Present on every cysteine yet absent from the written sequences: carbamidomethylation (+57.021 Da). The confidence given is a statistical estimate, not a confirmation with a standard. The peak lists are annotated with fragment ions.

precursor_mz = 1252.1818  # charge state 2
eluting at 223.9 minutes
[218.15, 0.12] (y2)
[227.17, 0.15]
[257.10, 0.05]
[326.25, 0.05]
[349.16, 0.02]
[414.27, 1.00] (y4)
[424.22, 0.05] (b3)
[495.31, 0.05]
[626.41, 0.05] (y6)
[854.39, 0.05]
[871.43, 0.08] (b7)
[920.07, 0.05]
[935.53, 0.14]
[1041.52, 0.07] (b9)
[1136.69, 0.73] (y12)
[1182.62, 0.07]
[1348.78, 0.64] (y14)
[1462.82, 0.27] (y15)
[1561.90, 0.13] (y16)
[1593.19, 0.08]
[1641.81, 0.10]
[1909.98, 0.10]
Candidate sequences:
- YLFVANYAVNPDPGGSLVVIPVAK (probable)
Calculated mass: 2502.3522 Da
Precursor mass error: -1.3 ppm
Source protein: L-alpha-hydroxyglutaric acid gamma-lactonase (ppgL, Q88LB4)
Taxon: Pseudomonas putida

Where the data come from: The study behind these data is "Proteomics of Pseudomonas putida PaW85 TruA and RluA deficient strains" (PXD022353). The sample originates from Pseudomonas putida KT2440. Experimental condition: strain: PaW85 (KT2440 isogenic); material: whole cells; genotype: truA deletion; medium: M9 glucose + casamino acids; time: mid-log phase. The protein sample was treated with trypsin for digestion. Data acquired on LTQ Orbitrap XL.